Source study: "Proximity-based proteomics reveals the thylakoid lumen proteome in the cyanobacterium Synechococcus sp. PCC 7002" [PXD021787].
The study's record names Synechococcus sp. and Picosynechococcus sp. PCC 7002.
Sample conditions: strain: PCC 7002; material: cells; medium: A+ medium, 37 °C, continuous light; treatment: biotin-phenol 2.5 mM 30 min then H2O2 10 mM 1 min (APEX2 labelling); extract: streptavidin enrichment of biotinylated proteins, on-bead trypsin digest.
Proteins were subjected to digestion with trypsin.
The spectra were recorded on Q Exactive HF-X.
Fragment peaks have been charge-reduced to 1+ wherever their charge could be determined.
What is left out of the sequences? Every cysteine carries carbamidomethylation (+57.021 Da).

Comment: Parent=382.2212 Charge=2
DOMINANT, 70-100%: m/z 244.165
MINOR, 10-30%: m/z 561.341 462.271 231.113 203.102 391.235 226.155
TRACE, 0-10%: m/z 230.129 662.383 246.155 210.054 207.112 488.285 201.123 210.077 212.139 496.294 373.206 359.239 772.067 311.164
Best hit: TTVAFPK
Est. probability: 0.99
Modified residues: none | Theoretical neutral mass: 762.4276 Da | Intensity explained: 71% | Bond coverage: 5 of 6
Annotated peaks: 201.12: int TV, 203.10: b2, 226.16: y2-H2O, 244.17: y2, 373.21: b4, 391.24: y3, 462.27: y4, 561.34: y5, 662.38: y6